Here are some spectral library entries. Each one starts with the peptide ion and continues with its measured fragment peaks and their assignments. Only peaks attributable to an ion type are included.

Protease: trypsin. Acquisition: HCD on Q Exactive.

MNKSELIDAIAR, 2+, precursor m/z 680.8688
157.108(1584) [y1-18]
158.092(1390) [y1-17]
175.119(10000) [y1]
430.276(3867) [y4]
545.306(1825) [y5]
658.388(2353) [y6]
771.471(2839) [y7]
900.518(3564) [y8]
987.546(6177) [y9]
Reliability: almost certain

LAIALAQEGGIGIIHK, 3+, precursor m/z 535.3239
129.102(10000) [y1-18]
130.086(2490) [y1-17]
147.113(3267) [y1]
157.133(6446) [a2]
185.128(6281) [b2]
256.166(1094) [int AIA]
284.171(1917) [y2]
298.212(1311) [b3]
369.251(819) [b4]
397.255(830) [y3]
567.364(1243) [y5]
794.493(1427) [y8]
923.539(892) [y9]
Reliability: almost certain

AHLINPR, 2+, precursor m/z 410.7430
158.093(1301) [y1-17]
175.119(3413) [y1]
181.108(3281) [a2]
209.103(10000) [b2]
223.156(1295) [int HL-28]
251.150(1294) [int HL]
255.145(3457) [y2-17]
272.171(2051) [y2]
322.189(1086) [b3]
369.189(910) [y3-17]
386.214(761) [y3]
499.299(3511) [y4]
612.383(6553) [y5]
Reliability: almost certain

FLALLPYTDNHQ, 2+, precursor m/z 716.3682
120.081(10000) [Imm-F]
136.076(4143) [Imm-Y]
157.133(1672) [int LA-28]
185.129(2002) [int LA]
199.181(701) [int LL-28]
227.175(623) [int LL]
233.165(4568) [a2]
252.109(635) [int NH]
261.159(6362) [b2]
284.135(1489) [y2]
298.212(2246) [int LAL]
332.196(6392) [b3]
398.178(734) [y3]
417.286(1182) [a4]
445.280(1052) [b4]
614.252(951) [y5]
728.295(980) [int PYTDNH]
857.340(991) [y7-17]
874.367(3398) [y7]
Reliability: almost certain

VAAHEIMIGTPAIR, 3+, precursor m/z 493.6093
143.118(3474) [a2]
158.092(2035) [y1-17]
171.112(2391) [b2]
175.119(10000) [y1]
271.175(1166) [y2-17]
359.240(1716) [y3]
456.292(4382) [y4]
508.249(2414) [b5]
557.342(1568) [y5]
596.352(2666) [y6-18]
614.362(2721) [y6]
621.334(2225) [b6]
752.382(1821) [b7]
Reliability: almost certain